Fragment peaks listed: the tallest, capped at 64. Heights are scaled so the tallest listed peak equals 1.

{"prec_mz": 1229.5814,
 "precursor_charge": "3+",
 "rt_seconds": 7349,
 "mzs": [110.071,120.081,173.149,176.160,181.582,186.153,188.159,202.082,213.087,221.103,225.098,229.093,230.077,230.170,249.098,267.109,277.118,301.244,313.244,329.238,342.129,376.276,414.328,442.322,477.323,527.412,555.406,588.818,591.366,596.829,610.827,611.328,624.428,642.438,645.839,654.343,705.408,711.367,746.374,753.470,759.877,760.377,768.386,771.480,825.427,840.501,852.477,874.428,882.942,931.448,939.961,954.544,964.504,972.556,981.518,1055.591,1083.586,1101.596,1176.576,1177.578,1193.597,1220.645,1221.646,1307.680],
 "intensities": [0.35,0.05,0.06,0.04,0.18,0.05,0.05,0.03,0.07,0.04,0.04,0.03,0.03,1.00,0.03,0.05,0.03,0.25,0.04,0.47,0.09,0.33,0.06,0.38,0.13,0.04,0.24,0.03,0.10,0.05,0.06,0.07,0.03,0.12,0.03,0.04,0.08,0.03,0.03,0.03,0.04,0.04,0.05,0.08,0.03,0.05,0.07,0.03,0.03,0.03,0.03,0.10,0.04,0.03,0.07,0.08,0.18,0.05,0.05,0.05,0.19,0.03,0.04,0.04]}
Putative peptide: [TMT6plex]-VILSES[Phospho]NEHSNNLDNFEEIPDEFNNTK[TMT6plex]
How sure: 85%
Alternative assignments: [TMT6plex]-VILSESNEHS[Phospho]NNLDNFEEIPDEFNNTK[TMT6plex] (confidence 10%)
Localization is not certain.
Formula: C150[13C]8H243N38[15N]2O59P
Error: +0.9 ppm
Share of listed intensity explained: 83%
Backbone bonds with an ion: 12 of 26
Source protein: Vacuolar protein sorting-associated protein 9, putative (PF3D7_0815800, Q8IAZ5)
Residues: 851-877
Precursor neutral mass: 3685.722 Da
Order taken from the database: S6-I19, P20-D21
Annotated peaks for the leading candidate: imm H 110.071, imm F 120.081, internal-SN 202.082, internal-PD 213.087, internal-HS 225.098, internal-NN 229.093, internal-DN 230.077, whole tag 230.170, internal-EH-H2O 249.098, internal-EH 267.109, internal-FE 277.118, a1 301.244, b1 329.238, internal-PDE 342.129, y1 376.276, a2 414.328, b2 442.322, y2 477.323, a3 527.412, b3 555.406, y3 591.366, b9-H3PO4++ 610.827, b9-H3PO4++ isotope 611.328, b4-H2O 624.428, b4 642.438, b10-H3PO4++ 654.343, y4 705.408, b11-H3PO4++ 711.367, b5-H2O 753.470, b12-H3PO4++ 768.386, b5 771.480, b6-H3PO4 840.501, y5 852.477, b7-H3PO4 954.544, y6 981.518, b8-H3PO4 1083.586, y8-NH3 1176.576, y8-NH3 isotope 1177.578, y8 1193.597, b9-H3PO4 1220.645, b10-H3PO4 1307.680

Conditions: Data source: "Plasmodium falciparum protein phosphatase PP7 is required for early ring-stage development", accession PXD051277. Sample species: Plasmodium falciparum 3D7. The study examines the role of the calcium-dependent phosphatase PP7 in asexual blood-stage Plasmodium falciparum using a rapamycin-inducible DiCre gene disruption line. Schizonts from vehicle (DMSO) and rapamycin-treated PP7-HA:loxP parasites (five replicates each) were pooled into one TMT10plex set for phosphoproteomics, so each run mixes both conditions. Conditions of this sample: strain: 3D7 DiCre PP7-HA:loxP; material: schizonts (saponin-lysed parasite pellet); medium: RPMI 1640 with Albumax II in human erythrocytes; extract: SMOAC phosphopeptide enrichment, basic reversed-phase fractionation; tmt channels: vehicle (DMSO) vs rapamycin-induced PP7 disruption, 5 each; fraction: fraction 4. Protease: trypsin. Measured on Orbitrap Eclipse (HCD).